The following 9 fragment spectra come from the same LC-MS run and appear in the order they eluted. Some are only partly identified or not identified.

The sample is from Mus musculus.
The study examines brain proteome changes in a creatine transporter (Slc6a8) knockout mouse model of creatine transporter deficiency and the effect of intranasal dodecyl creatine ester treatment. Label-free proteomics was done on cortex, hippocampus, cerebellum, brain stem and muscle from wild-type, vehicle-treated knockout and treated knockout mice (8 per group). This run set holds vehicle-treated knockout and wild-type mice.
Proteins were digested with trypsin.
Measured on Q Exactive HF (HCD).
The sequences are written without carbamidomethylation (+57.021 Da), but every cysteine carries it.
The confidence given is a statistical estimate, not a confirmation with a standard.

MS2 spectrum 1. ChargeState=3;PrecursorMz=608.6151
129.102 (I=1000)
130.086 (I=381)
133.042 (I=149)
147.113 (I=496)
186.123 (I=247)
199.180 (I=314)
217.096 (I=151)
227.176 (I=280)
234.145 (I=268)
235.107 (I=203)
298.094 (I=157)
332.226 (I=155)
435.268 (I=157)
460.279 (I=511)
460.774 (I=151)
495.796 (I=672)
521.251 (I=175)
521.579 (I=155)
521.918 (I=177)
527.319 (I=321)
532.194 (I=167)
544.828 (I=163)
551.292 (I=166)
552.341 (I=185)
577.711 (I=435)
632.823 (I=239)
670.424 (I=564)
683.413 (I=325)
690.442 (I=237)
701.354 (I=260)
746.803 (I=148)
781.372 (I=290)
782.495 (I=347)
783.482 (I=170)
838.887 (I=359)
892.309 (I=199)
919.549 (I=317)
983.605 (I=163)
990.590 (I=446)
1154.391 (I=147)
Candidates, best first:
#1 FDCHYCRDPLQGKK (prob. 0.99)
Peaks accounted for:
129.102 (I=1000) y1-H2O
130.086 (I=381) y1-NH3
133.042 (I=149) imm(C(cam))
147.113 (I=496) y1
186.123 (I=247) ?
199.180 (I=314) ?
217.096 (I=151) ?
227.176 (I=280) ?
234.145 (I=268) ?
235.107 (I=203) a2
298.094 (I=157) ?
332.226 (I=155) y3
435.268 (I=157) ?
460.279 (I=511) y4
460.774 (I=151) ?
495.796 (I=672) ?
521.251 (I=175) y12(3+)
521.579 (I=155) ?
521.918 (I=177) ?
527.319 (I=321) ?
532.194 (I=167) ?
544.828 (I=163) ?
551.292 (I=166) y9(2+)
552.341 (I=185) ?
577.711 (I=435) b8(2+)
632.823 (I=239) y10(2+)
670.424 (I=564) y6
683.413 (I=325) ?
690.442 (I=237) ?
701.354 (I=260) y11(2+)
746.803 (I=148) b11(2+)
781.372 (I=290) y12(2+)
782.495 (I=347) ?
783.482 (I=170) ?
838.887 (I=359) y13(2+)
892.309 (I=199) ?
919.549 (I=317) ?
983.605 (I=163) ?
990.590 (I=446) ?
1154.391 (I=147) b8
Probable co-eluting peptide: LLAHVRPPVSK/2 at m/z 608.88, with 227.176 b2, 234.145 y2, 435.268 b4, 527.319 y5, 683.413 y6, 690.442 b6, 919.549 y8, 983.605 b9

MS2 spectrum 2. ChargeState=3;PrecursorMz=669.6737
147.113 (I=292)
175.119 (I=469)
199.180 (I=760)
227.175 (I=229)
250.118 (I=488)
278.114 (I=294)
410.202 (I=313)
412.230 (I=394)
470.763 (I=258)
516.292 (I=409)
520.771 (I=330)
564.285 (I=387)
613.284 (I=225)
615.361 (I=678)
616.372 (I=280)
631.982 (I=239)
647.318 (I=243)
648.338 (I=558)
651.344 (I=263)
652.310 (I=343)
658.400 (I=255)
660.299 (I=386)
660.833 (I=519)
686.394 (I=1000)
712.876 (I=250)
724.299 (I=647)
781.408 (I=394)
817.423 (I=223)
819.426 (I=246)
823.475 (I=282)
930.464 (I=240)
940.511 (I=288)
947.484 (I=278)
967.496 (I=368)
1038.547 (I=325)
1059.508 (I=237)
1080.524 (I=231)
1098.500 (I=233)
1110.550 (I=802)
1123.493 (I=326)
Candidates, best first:
#1 INM[+15.9949]AHLCIAGSHAVNGVAR (prob. 0.99)
Peaks accounted for:
147.113 (I=292) ?
175.119 (I=469) y1
199.180 (I=760) ?
227.175 (I=229) ?
250.118 (I=488) ?
278.114 (I=294) ?
410.202 (I=313) ?
412.230 (I=394) y8(2+)
470.763 (I=258) ?
516.292 (I=409) y5
520.771 (I=330) ?
564.285 (I=387) ?
613.284 (I=225) ?
615.361 (I=678) y6
616.372 (I=280) ?
631.982 (I=239) y18(3+)
647.318 (I=243) ?
648.338 (I=558) p-CH4SO(3+)
651.344 (I=263) ?
652.310 (I=343) b12-H2O(2+)
658.400 (I=255) ?
660.299 (I=386) ?
660.833 (I=519) ?
686.394 (I=1000) y7
712.876 (I=250) y14(2+)
724.299 (I=647) ?
781.408 (I=394) y15(2+)
817.423 (I=223) ?
819.426 (I=246) ?
823.475 (I=282) ?
930.464 (I=240) ?
940.511 (I=288) ?
947.484 (I=278) ?
967.496 (I=368) y10
1038.547 (I=325) y11
1059.508 (I=237) ?
1080.524 (I=231) ?
1098.500 (I=233) ?
1110.550 (I=802) ?
1123.493 (I=326) ?

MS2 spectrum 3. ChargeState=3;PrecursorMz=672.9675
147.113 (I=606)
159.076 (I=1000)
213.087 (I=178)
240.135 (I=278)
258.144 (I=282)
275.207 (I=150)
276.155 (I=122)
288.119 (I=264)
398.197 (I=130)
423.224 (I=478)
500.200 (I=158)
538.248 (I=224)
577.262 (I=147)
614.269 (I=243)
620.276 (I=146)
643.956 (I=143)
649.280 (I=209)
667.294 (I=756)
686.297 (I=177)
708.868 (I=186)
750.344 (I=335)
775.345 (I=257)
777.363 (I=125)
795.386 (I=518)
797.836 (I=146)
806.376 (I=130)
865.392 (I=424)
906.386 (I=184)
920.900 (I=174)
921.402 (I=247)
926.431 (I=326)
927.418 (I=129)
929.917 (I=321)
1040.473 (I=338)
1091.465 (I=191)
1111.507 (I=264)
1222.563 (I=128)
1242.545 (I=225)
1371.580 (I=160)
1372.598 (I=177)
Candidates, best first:
#1 SAETEKEMANMKEDFEK (prob. 0.99)
Peaks accounted for:
147.113 (I=606) y1
159.076 (I=1000) b2
213.087 (I=178) ?
240.135 (I=278) ?
258.144 (I=282) y2-H2O
275.207 (I=150) ?
276.155 (I=122) y2
288.119 (I=264) b3
398.197 (I=130) y6(2+)
423.224 (I=478) y3
500.200 (I=158) b5-H2O
538.248 (I=224) y4
577.262 (I=147) y14(3+)
614.269 (I=243) ?
620.276 (I=146) y15(3+)
643.956 (I=143) y16(3+)
649.280 (I=209) y5-H2O
667.294 (I=756) y5
686.297 (I=177) y11(2+)
708.868 (I=186) ?
750.344 (I=335) y12(2+)
775.345 (I=257) b7
777.363 (I=125) ?
795.386 (I=518) y6
797.836 (I=146) b14(2+)
806.376 (I=130) ?
865.392 (I=424) y14(2+)
906.386 (I=184) b8
920.900 (I=174) y15-H2O(2+)
921.402 (I=247) y15-NH3(2+)
926.431 (I=326) y7
927.418 (I=129) ?
929.917 (I=321) y15(2+)
1040.473 (I=338) y8
1091.465 (I=191) b10
1111.507 (I=264) y9
1222.563 (I=128) ?
1242.545 (I=225) y10
1371.580 (I=160) y11
1372.598 (I=177) ?

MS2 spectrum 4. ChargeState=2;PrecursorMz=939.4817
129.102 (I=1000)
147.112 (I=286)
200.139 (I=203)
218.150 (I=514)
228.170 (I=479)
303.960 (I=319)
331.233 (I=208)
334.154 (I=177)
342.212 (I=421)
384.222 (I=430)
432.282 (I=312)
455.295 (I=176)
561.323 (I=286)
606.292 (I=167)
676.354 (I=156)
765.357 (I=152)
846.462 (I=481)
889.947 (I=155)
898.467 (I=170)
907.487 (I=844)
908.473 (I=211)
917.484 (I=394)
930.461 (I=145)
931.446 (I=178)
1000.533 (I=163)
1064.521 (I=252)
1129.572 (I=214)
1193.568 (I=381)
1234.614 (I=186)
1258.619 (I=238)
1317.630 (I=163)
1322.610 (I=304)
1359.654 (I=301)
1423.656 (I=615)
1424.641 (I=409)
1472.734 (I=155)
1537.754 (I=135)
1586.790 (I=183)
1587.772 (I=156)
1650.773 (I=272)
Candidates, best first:
#1 VKNLTEEM[+15.9949]AGLDETIAK (prob. 0.99)
Peaks accounted for:
129.102 (I=1000) y1-H2O
147.112 (I=286) y1
200.139 (I=203) y2-H2O
218.150 (I=514) y2
228.170 (I=479) b2
303.960 (I=319) ?
331.233 (I=208) y3
334.154 (I=177) ?
342.212 (I=421) b3
384.222 (I=430) ?
432.282 (I=312) y4
455.295 (I=176) b4
561.323 (I=286) y5
606.292 (I=167) ?
676.354 (I=156) y6
765.357 (I=152) b14-H2O(2+)
846.462 (I=481) y8
889.947 (I=155) y16(2+)
898.467 (I=170) ?
907.487 (I=844) ?
908.473 (I=211) ?
917.484 (I=394) y9
930.461 (I=145) ?
931.446 (I=178) ?
1000.533 (I=163) y10-CH4SO
1064.521 (I=252) y10
1129.572 (I=214) y11-CH4SO
1193.568 (I=381) y11
1234.614 (I=186) ?
1258.619 (I=238) y12-CH4SO
1317.630 (I=163) b12
1322.610 (I=304) y12
1359.654 (I=301) y13-CH4SO
1423.656 (I=615) y13
1424.641 (I=409) ?
1472.734 (I=155) y14-CH4SO
1537.754 (I=135) ?
1586.790 (I=183) y15-CH4SO
1587.772 (I=156) ?
1650.773 (I=272) y15

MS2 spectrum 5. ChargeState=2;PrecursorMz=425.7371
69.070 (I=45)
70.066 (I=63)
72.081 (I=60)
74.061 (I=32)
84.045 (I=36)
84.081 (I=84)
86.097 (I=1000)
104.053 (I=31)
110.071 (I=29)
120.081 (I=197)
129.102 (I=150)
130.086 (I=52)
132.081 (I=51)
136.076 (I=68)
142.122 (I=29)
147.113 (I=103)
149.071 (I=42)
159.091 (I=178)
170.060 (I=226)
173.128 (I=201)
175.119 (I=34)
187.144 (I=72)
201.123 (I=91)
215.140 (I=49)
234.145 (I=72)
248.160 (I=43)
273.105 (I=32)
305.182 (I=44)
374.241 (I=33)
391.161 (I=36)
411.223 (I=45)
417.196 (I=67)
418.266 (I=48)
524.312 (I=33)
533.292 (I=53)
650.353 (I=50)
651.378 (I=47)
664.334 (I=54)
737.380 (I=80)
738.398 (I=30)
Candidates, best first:
#1 ISFENLK (prob. 0.90)
Peaks accounted for:
69.070 (I=45) ?
70.066 (I=63) ?
72.081 (I=60) ?
74.061 (I=32) ?
84.045 (I=36) imm(E-H2O)
84.081 (I=84) imm(K-NH3)
86.097 (I=1000) imm(L/I)
104.053 (I=31) ?
110.071 (I=29) ?
120.081 (I=197) imm(F)
129.102 (I=150) y1-H2O
130.086 (I=52) y1-NH3
132.081 (I=51) ?
136.076 (I=68) ?
142.122 (I=29) ?
147.113 (I=103) y1
149.071 (I=42) ?
159.091 (I=178) ?
170.060 (I=226) ?
173.128 (I=201) a2
175.119 (I=34) ?
187.144 (I=72) ?
201.123 (I=91) b2
215.140 (I=49) ?
234.145 (I=72) ?
248.160 (I=43) ?
273.105 (I=32) ?
305.182 (I=44) ?
374.241 (I=33) y3
391.161 (I=36) internal FEN
411.223 (I=45) ?
417.196 (I=67) ?
418.266 (I=48) ?
524.312 (I=33) ?
533.292 (I=53) ?
650.353 (I=50) y5
651.378 (I=47) ?
664.334 (I=54) ?
737.380 (I=80) y6
738.398 (I=30) ?
Probable co-eluting peptide: WMDLASK/2 at m/z 425.71, with 234.145 y2, 305.182 y3, 418.266 y4, 533.292 y5, 664.334 y6

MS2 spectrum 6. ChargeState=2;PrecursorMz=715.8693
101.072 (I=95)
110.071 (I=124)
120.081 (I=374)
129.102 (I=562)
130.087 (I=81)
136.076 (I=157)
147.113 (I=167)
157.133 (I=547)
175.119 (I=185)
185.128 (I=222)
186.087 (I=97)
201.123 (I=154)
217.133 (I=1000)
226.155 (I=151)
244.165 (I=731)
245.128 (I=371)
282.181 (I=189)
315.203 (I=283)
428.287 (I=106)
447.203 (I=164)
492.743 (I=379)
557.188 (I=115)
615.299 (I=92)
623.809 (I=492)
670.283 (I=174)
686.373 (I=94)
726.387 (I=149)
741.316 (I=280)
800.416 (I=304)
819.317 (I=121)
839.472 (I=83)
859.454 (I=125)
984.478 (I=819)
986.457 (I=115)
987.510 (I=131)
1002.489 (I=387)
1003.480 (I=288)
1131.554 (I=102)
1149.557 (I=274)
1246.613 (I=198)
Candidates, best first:
#1 QLRGCGRDEALR (prob. 0.60)
#2 another sequence or form (prob. 0.40)
Peaks accounted for:
101.072 (I=95) a1
110.071 (I=124) ?
120.081 (I=374) ?
129.102 (I=562) ?
130.087 (I=81) ?
136.076 (I=157) ?
147.113 (I=167) ?
157.133 (I=547) ?
175.119 (I=185) y1
185.128 (I=222) ?
186.087 (I=97) ?
201.123 (I=154) ?
217.133 (I=1000) ?
226.155 (I=151) ?
244.165 (I=731) ?
245.128 (I=371) ?
282.181 (I=189) ?
315.203 (I=283) ?
428.287 (I=106) ?
447.203 (I=164) ?
492.743 (I=379) ?
557.188 (I=115) ?
615.299 (I=92) b5
623.809 (I=492) ?
670.283 (I=174) ?
686.373 (I=94) ?
726.387 (I=149) ?
741.316 (I=280) ?
800.416 (I=304) ?
819.317 (I=121) ?
839.472 (I=83) ?
859.454 (I=125) ?
984.478 (I=819) ?
986.457 (I=115) ?
987.510 (I=131) ?
1002.489 (I=387) ?
1003.480 (I=288) ?
1131.554 (I=102) ?
1149.557 (I=274) ?
1246.613 (I=198) ?

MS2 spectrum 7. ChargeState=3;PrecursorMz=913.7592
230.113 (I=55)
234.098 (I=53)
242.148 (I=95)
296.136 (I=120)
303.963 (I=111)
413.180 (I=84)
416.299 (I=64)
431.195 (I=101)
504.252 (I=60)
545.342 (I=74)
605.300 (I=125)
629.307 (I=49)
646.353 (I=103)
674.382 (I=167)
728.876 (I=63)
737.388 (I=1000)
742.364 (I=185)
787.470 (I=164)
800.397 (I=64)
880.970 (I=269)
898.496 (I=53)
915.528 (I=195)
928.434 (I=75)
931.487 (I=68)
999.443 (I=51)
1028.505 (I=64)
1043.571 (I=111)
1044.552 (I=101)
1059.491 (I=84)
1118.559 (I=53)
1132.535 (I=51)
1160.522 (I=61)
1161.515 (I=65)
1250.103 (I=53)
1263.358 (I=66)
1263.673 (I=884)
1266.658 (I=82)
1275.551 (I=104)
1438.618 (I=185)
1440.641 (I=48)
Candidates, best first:
#1 GTHYGLLANSSSIYSEMWHTQSNR (prob. 0.90)
Peaks accounted for:
230.113 (I=55) ?
234.098 (I=53) ?
242.148 (I=95) ?
296.136 (I=120) b3
303.963 (I=111) ?
413.180 (I=84) ?
416.299 (I=64) ?
431.195 (I=101) ?
504.252 (I=60) y4
545.342 (I=74) ?
605.300 (I=125) y5
629.307 (I=49) b6
646.353 (I=103) ?
674.382 (I=167) ?
728.876 (I=63) ?
737.388 (I=1000) ?
742.364 (I=185) y6
787.470 (I=164) ?
800.397 (I=64) ?
880.970 (I=269) ?
898.496 (I=53) ?
915.528 (I=195) ?
928.434 (I=75) y7
931.487 (I=68) ?
999.443 (I=51) b18(2+)
1028.505 (I=64) ?
1043.571 (I=111) ?
1044.552 (I=101) ?
1059.491 (I=84) y8
1118.559 (I=53) ?
1132.535 (I=51) y20-NH3(2+)
1160.522 (I=61) ?
1161.515 (I=65) ?
1250.103 (I=53) ?
1263.358 (I=66) ?
1263.673 (I=884) ?
1266.658 (I=82) ?
1275.551 (I=104) y10
1438.618 (I=185) y11
1440.641 (I=48) ?

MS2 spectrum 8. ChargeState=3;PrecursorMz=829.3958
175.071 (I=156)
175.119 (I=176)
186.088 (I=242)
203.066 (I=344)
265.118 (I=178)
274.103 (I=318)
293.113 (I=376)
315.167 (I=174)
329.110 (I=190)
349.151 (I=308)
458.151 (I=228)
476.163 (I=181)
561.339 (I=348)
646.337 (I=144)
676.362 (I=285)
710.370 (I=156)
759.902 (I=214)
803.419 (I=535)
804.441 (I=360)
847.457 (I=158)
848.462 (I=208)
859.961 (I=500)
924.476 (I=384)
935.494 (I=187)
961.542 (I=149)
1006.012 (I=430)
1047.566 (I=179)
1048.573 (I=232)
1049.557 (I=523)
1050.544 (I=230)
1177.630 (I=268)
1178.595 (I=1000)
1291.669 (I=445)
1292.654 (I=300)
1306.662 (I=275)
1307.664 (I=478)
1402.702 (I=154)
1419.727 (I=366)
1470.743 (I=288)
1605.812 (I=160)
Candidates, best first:
#1 SDSGEYELSVQIENMKDTATIR (prob. 0.99)
Peaks accounted for:
175.071 (I=156) a2
175.119 (I=176) y1
186.088 (I=242) ?
203.066 (I=344) b2
265.118 (I=178) internal EY-CO
274.103 (I=318) internal SGE
293.113 (I=376) internal EY
315.167 (I=174) internal SVQ
329.110 (I=190) b4-H2O
349.151 (I=308) ?
458.151 (I=228) b5-H2O
476.163 (I=181) b5
561.339 (I=348) y5
646.337 (I=144) y11(2+)
676.362 (I=285) y6
710.370 (I=156) y12(2+)
759.902 (I=214) y13(2+)
803.419 (I=535) y14(2+)
804.441 (I=360) ?
847.457 (I=158) ?
848.462 (I=208) ?
859.961 (I=500) y15(2+)
924.476 (I=384) y16(2+)
935.494 (I=187) y8
961.542 (I=149) ?
1006.012 (I=430) y17(2+)
1047.566 (I=179) ?
1048.573 (I=232) ?
1049.557 (I=523) ?
1050.544 (I=230) ?
1177.630 (I=268) ?
1178.595 (I=1000) y10
1291.669 (I=445) y11
1292.654 (I=300) ?
1306.662 (I=275) ?
1307.664 (I=478) ?
1402.702 (I=154) y12-NH3
1419.727 (I=366) y12
1470.743 (I=288) ?
1605.812 (I=160) y14

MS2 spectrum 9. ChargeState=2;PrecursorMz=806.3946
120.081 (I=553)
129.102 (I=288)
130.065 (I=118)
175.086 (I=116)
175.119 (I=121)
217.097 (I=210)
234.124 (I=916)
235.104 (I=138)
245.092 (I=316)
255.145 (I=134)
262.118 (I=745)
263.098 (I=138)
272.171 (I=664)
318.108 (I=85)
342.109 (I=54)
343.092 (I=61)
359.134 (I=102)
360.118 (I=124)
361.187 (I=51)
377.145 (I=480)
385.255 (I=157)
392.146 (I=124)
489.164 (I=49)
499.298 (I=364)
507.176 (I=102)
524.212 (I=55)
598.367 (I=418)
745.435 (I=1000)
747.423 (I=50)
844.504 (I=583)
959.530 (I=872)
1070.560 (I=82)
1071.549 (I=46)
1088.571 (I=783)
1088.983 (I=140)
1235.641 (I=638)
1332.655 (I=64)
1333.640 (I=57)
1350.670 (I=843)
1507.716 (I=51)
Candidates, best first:
#1 NFDFEDVFVNIPR (prob. 0.99)
Peaks accounted for:
120.081 (I=553) imm(F)
129.102 (I=288) ?
130.065 (I=118) ?
175.086 (I=116) ?
175.119 (I=121) y1
217.097 (I=210) ?
234.124 (I=916) a2
235.104 (I=138) ?
245.092 (I=316) b2-NH3
255.145 (I=134) y2-NH3
262.118 (I=745) b2
263.098 (I=138) ?
272.171 (I=664) y2
318.108 (I=85) ?
342.109 (I=54) ?
343.092 (I=61) ?
359.134 (I=102) b3-H2O
360.118 (I=124) b3-NH3
361.187 (I=51) internal FVN
377.145 (I=480) b3
385.255 (I=157) y3
392.146 (I=124) internal DFE
489.164 (I=49) ?
499.298 (I=364) y4
507.176 (I=102) internal DFED
524.212 (I=55) b4
598.367 (I=418) y5
745.435 (I=1000) y6
747.423 (I=50) ?
844.504 (I=583) y7
959.530 (I=872) y8
1070.560 (I=82) y9-H2O
1071.549 (I=46) y9-NH3
1088.571 (I=783) y9
1088.983 (I=140) ?
1235.641 (I=638) y10
1332.655 (I=64) y11-H2O
1333.640 (I=57) y11-NH3
1350.670 (I=843) y11
1507.716 (I=51) ?